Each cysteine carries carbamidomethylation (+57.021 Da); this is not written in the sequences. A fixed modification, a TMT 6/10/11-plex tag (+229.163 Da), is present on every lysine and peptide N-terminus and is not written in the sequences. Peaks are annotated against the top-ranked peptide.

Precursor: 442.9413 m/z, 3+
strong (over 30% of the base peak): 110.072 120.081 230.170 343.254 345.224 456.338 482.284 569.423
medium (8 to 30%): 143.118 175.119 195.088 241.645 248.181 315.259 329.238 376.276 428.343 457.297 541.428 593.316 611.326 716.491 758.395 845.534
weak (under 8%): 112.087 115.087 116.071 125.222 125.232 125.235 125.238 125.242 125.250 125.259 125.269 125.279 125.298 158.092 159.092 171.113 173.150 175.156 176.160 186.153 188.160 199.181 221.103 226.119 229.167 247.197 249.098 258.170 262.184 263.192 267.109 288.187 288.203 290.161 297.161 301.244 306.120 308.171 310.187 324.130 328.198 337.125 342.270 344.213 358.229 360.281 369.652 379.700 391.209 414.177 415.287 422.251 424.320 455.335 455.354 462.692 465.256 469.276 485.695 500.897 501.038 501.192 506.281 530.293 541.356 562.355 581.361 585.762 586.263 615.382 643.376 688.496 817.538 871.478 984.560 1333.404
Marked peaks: immonium H (110.072), immonium R-NH3 (112.087), immonium F (120.081), int(GI-CO) (143.118), y(1)-NH3+ (158.092), int(GI) (171.113), y(1)+ (175.119), int(HG) (195.088), tag ion (230.170), y(4)++ (241.645), int(EH-H2O) (249.098), int(EH) (267.109), y(2)+ (288.203), y(5)-H2O++ (297.161), int(EHG-H2O) (306.120), int(HGI) (308.171), a(1)+ (315.259), int(EHG) (324.130), y(3)-NH3+ (328.198), b(1)+ (343.254), y(3)+ (345.224), y(6)++ (379.700), int(FEH) (414.177), a(2)+ (428.343), b(2)+ (456.338), y(4)-NH3+ (465.256), y(4)+ (482.284), a(3)+ (541.428), b(3)+ (569.423), y(5)-H2O+ (593.316), y(5)+ (611.326), a(4)+ (688.496), b(4)+ (716.491), y(6)+ (758.395), a(5)+ (817.538), b(5)+ (845.534), y(7)+ (871.478), y(8)+ (984.560)
Match: LLLFEHGIR, confident, 99%
Modified residues: only the fixed ones; Molecular formula: C60[13C]4H104N15[15N]O14; Monoisotopic mass: 1325.8022 Da; Precursor mass error: -0.1 ppm; Explained intensity: 75%; Cleavages seen: 8 of 8; Neutral mass: 1325.802 Da; Residues the ladder does not order: none

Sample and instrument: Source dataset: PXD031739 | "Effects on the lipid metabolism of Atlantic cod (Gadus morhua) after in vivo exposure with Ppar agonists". The sample analysed here came from Gadus morhua. Sample conditions: material: liver. The proteins had been digested by trypsin. Spectra from Q Exactive, fragmentation method HCD.